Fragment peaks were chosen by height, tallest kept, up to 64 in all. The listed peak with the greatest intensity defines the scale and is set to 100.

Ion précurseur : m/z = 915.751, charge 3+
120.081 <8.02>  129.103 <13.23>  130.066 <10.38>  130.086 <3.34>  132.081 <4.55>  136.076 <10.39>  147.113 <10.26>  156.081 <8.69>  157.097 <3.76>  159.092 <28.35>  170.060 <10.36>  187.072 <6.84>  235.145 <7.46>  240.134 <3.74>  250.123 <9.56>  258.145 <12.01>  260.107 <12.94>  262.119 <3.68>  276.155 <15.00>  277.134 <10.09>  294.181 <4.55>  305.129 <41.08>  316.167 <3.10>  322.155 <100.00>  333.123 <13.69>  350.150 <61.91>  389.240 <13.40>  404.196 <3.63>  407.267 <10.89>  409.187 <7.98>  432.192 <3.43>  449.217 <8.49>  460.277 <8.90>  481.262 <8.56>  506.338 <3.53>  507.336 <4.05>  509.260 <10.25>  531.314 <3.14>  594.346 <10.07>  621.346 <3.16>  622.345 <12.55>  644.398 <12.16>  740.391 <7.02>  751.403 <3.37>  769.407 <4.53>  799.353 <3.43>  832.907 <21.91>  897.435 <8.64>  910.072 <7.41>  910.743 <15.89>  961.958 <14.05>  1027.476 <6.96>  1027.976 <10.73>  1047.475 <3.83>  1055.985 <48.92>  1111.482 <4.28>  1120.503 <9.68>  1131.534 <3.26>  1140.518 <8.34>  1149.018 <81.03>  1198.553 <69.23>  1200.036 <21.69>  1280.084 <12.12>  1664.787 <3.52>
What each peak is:
147.11,y1
276.16,y2
389.24,y3
460.28,y4
531.31,y5
644.40,y6
832.91,y15^2
897.44,y16^2
961.96,y17^2
1027.48,y18^2
1055.99,y19^2
1120.50,y20^2
1149.02,y21^2
1198.55,y22^2
1280.08,y23^2
350.15,b2
449.22,b3
129.10,y1-H2O
130.09,y1-NH3
258.15,y2-H2O
1047.48,y19-NH3^2
322.16,a2
910.07,p-NH3^3
157.10,internal VG
187.07,internal GE
120.08,imm. F
136.08,imm. Y
159.09,imm. W
1027.98,y18^2 M+1
Ranking: {"WYVGEGMEEGEFSEAREDLAALEK": "99%"}
Monoisotopic mass: 2744.2276 Da
Explained intensity: 67%
Measured neutral mass: 2744.231 Da
Order taken from the database: G10-D18

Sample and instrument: Taxon: Homo sapiens. Fragmentation type: HCD.